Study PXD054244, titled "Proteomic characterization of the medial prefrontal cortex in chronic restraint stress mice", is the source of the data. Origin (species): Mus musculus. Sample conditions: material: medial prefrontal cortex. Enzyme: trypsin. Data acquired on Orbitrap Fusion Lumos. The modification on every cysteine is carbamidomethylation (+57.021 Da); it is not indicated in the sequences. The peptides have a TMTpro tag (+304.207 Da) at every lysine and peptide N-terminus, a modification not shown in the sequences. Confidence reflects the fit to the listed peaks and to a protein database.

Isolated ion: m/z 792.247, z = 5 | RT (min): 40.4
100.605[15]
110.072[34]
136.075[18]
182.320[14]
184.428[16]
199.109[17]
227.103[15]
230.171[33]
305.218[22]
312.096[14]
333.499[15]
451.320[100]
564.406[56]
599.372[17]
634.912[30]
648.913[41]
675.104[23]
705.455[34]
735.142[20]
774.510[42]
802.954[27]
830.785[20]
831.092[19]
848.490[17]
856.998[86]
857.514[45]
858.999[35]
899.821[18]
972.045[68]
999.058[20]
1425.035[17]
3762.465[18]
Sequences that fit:
1. RRPTPATLVLTSDQSSPEIDEDRIPNSLLK	very likely
Mods: only the fixed ones
Theoretical neutral mass: 3956.1828 Da
Matched intensity: 55%
Backbone bonds with an ion: 8 of 29
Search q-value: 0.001
Protein: Protein phosphatase 1 regulatory subunit 1A (Ppp1r1a, Q9ERT9)
Residues: 32-61
Assignments: {"PT internal": 199.109, "PE internal": 227.103, "intact tag": 305.218, "y1": 451.320, "y2": 564.406, "b8 2+": 599.372, "b9 2+": 648.913, "b10 2+": 705.455, "b13-NH3 2+": 848.490, "b13 2+": 856.998, "y12 2+": 858.999, "y14 2+": 972.045, "b16-H2O 2+": 999.058}